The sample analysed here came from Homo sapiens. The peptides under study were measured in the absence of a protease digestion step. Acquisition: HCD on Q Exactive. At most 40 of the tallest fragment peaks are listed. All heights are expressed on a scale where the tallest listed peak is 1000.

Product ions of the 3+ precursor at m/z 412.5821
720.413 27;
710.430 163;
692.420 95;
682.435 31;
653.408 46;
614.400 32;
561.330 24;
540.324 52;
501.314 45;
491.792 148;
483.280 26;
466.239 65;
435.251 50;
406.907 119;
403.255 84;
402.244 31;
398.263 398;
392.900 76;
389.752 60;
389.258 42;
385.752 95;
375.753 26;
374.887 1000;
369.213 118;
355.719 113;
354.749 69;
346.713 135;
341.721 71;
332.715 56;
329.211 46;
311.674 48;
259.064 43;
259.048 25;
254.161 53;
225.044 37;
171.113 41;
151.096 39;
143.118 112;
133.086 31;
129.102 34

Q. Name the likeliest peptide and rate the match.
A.
1) PRPDRLVNRL	99%

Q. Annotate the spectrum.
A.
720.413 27 [n/a];
710.430 163 [n/a];
692.420 95 [n/a];
682.435 31 [n/a];
653.408 46 [n/a];
614.400 32 [y5];
561.330 24 [y9-NH3^2+];
540.324 52 [n/a];
501.314 45 [y4];
491.792 148 [y8^2+];
483.280 26 [y8-NH3^2+];
466.239 65 [b4];
435.251 50 [n/a];
406.907 119 [parent-NH3^3+];
403.255 84 [n/a];
402.244 31 [y3];
398.263 398 [n/a];
392.900 76 [n/a];
389.752 60 [n/a];
389.258 42 [n/a];
385.752 95 [y6^2+];
375.753 26 [n/a];
374.887 1000 [n/a];
369.213 118 [n/a];
355.719 113 [n/a];
354.749 69 [n/a];
346.713 135 [n/a];
341.721 71 [n/a];
332.715 56 [n/a];
329.211 46 [n/a];
311.674 48 [b5^2+];
259.064 43 [n/a];
259.048 25 [n/a];
254.161 53 [b2];
225.044 37 [n/a];
171.113 41 [n/a];
151.096 39 [n/a];
143.118 112 [n/a];
133.086 31 [n/a];
129.102 34 [n/a]